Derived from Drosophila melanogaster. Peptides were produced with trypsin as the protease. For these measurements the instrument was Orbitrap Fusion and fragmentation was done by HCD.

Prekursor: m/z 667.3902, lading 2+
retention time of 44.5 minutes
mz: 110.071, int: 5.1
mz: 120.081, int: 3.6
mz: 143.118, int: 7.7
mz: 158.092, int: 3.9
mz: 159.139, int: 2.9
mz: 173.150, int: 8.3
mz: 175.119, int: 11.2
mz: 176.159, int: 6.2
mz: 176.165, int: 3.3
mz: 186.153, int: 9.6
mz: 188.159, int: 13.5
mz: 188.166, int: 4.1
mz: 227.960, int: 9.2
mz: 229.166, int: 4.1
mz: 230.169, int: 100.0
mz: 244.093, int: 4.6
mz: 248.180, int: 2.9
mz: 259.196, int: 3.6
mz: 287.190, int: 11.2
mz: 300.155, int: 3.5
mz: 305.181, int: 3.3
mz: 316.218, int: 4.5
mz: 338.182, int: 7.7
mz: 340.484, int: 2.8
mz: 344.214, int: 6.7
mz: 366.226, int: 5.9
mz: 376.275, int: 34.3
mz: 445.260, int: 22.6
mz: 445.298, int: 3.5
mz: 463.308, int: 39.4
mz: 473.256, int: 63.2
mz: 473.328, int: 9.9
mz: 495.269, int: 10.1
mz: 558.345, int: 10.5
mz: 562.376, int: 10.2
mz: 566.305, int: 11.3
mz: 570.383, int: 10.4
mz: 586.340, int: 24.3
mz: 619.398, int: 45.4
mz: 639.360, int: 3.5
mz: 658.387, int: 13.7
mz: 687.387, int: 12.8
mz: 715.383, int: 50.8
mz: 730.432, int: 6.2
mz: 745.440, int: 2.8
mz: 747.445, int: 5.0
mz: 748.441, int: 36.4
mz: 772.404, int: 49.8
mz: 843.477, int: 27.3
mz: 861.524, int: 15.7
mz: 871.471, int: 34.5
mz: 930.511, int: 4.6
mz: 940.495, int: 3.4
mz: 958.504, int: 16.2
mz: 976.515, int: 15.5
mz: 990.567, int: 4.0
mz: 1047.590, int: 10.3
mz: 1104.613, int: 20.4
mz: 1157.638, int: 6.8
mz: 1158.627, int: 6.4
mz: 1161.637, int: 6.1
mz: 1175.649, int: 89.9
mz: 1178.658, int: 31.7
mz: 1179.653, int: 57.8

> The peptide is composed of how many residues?
9 amino acid residues.

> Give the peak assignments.
376.28 y1 +K(tmt), 463.31 y2 +S, 562.38 y3 +V, 619.40 y4 +G, 748.44 y5 +E, 861.52 y6 +I, 990.57 y7 +E, 1047.59 y8 +G, 287.19 b1 +(tmt)-G, 344.21 b2 +G, 473.26 b3 +E, 586.34 b4 +I, 715.38 b5 +E, 772.40 b6 +G, 871.47 b7 +V, 958.50 b8 +S, 445.30 y2-H2O, 730.43 y5-H2O, 940.50 b8-H2O, 259.20 a1, 316.22 a2, 445.26 a3, 558.35 a4, 687.39 a5, 843.48 a7, 930.51 a8, 658.39 parent-H2O++, 300.16 int GEI, 230.17 cleaved tag

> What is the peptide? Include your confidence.
(tmt)-GGEIEGVSK(tmt) (0.99)

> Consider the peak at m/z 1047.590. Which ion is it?
The m/z 1047.590 peak is y8, meaning the last 8 residues (GEIEGVSK), charge 1+.

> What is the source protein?
Protein Obscurin (Obsc, A8DYP0), residues 2397 to 2405.

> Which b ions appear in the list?
b1, b2, b3, b4, b5, b6, b7 and b8.